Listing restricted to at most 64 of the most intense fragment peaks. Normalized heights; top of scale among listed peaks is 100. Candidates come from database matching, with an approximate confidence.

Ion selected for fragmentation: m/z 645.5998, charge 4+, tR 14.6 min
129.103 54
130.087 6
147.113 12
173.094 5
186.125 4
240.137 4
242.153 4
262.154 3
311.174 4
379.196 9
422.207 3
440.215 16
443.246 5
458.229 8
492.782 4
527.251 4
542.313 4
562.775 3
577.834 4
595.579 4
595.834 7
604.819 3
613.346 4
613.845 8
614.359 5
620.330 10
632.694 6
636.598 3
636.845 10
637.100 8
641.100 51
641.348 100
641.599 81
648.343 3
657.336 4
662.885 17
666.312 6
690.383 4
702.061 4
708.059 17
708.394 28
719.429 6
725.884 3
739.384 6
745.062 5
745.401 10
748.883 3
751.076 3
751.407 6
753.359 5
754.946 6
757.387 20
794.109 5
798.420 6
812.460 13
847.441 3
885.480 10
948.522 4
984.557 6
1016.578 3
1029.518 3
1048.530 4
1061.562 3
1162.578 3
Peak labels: y1 147.113, y6 620.330, y7 757.387, y7(2+) 379.196, y8 885.480, y8(2+) 443.246, y9 984.557, y9(2+) 492.782, y10(2+) 542.313, y11(2+) 577.834, y13(2+) 662.885, y14(2+) 719.429, y15(2+) 754.946, y16(2+) 812.460, y19(2+) 948.522, y19(3+) 632.694, y21(3+) 708.059, y22(3+) 751.076, y23(4+) 595.579, b4 458.229, b15(2+) 748.883, b16(2+) 798.420, b22(3+) 745.062, y1-H2O 129.103, y1-NH3 130.087, y7-H2O 739.384, b3-H2O 311.174, b4-H2O 440.215, b6-H2O 666.312, b10-H2O(2+) 527.251, b11-H2O(2+) 562.775, a2 173.094, precursor-H2O(4+) 641.100, precursor-NH3(4+) 641.348, int. GK 186.125, int. ALG 242.153, y23(4+) isotope 595.834, precursor-NH3(4+) isotope 641.599, y21(3+) isotope 708.394, b22(3+) isotope 745.401, y22(3+) isotope 751.407
Candidates: {"EAKEPESGKDALGLAVVKHSGETVK": 0.99}
PTMs: none
Calculated monoisotopic mass: 2578.3602 Da
Precursor error: +3.8 ppm
Explained intensity: 85%
Bond coverage: 16 of 24
Protein: CRISPR-associated protein Cas10/Cmr2, subtype III-B (DEACI_0433, A0A8S0XCT3)
Protein's organism: Acididesulfobacillus acetoxydans
Observed mass: 2578.370 Da
Residues whose order the peaks leave open: E1-A2, P5-E6, S7-K9, G13-L14, S20-E22, T23-V24

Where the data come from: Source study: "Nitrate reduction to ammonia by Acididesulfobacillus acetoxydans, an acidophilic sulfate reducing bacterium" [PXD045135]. Sample origin: Acididesulfobacillus acetoxydans. The sample: strain: DSM 29876; material: cells; medium: anoxic basal medium with glycerol and yeast extract; time: mid-exponential phase; treatment: sulfate as electron acceptor (20 mM sulfate). The peptides result from digestion with trypsin. Acquisition: HCD on Orbitrap Exploris 480.